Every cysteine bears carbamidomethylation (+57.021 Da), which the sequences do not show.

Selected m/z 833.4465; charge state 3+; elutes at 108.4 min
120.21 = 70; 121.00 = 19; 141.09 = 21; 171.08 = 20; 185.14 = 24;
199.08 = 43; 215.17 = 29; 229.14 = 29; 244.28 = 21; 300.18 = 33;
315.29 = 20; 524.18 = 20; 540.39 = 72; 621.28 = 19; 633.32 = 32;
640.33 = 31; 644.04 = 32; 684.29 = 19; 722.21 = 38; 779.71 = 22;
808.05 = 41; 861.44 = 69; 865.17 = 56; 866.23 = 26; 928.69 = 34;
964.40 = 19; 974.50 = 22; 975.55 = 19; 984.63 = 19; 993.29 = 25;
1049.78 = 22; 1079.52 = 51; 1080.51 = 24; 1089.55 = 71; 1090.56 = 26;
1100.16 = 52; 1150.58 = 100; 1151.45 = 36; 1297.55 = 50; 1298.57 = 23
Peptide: TPTTLEQLGDFIDDVAAGLPLRR - good, 90%
PTMs: none
Chemical formula: C110H180N30O36
Calculated mass: 2497.3177 Da
Intensity explained: 36%
Cleavages seen: 8 of 22
Fragment annotation: F immonium at 120.21, a2 at 171.08, b2 at 199.08, b3 at 300.18, y13^2 at 722.21, y14^2 at 779.71, y15^2 at 808.05, y17^2 at 928.69, y18^2 at 993.29, y19^2 at 1049.78, y20^2 at 1100.16, y21^2 at 1150.58

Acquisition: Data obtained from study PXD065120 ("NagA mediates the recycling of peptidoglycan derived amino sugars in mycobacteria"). The origin of the sample is Mycolicibacterium smegmatis. Sample conditions: material: whole cells; medium: Middlebrook 7H9; time: mid-exponential phase (OD600 0.8); genotype: nagA deletion mutant. Cleaved with trypsin. Recorded on Orbitrap Fusion. Expect fragment mass errors of up to 0.5 m/z.